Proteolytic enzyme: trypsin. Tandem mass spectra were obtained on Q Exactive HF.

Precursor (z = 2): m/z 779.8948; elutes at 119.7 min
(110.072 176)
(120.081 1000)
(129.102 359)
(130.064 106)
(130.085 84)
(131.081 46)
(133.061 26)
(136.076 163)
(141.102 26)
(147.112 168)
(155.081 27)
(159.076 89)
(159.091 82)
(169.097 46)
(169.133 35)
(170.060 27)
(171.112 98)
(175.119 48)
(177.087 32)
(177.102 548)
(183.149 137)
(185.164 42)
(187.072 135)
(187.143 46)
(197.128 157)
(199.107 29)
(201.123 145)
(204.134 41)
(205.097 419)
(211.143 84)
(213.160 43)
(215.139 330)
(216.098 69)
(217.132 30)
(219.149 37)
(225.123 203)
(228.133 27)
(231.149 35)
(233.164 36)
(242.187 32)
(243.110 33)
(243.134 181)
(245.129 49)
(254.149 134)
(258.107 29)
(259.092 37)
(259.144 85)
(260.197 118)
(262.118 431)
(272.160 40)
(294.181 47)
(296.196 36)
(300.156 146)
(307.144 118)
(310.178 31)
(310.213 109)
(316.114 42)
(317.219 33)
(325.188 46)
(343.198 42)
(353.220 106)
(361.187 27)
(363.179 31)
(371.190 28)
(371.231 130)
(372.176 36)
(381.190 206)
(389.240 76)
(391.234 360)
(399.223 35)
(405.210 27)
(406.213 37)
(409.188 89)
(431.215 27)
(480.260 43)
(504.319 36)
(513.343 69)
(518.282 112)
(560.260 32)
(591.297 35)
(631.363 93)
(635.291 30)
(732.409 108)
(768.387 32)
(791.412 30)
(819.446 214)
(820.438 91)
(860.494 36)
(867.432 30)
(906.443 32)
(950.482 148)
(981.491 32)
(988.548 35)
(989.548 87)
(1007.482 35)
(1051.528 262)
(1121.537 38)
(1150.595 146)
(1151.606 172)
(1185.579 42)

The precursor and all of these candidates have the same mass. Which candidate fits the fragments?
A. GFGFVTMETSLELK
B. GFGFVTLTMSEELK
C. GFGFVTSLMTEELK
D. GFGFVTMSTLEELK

Choice D (GFGFVTMSTLEELK). How many b and y ions match? 10 for A, 10 for B, 10 for C and 13 for D.

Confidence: confident, 99%
Annotated peaks:
- 120.081: immonium F
- 177.102: a2
- 262.118: b3
- 205.097: b2
- 129.102: y1-18
- 215.139: internal TL
- 1051.528: y9
- 819.446: y7
- 381.190: a4
- 225.123: internal LE-18
- 243.134: internal LE
- 1151.606: y10 13C
- 147.112: y1
- 197.128: internal TL-18
- 950.482: y8
- 1150.595: y10
- 201.123: internal VT
- 371.231: y3-18
- 260.197: y2
- 518.282: y4
- 732.409: y6
- 631.363: y5
- 409.188: b4
- 130.085: y1-17
- 389.240: y3
- 187.143: internal TL-28
- 259.092: internal EE
- 372.176: internal LEE
- 591.297: b6-18
- 242.187: y2-18
- 431.215: internal STLE
- 405.210: internal GFVT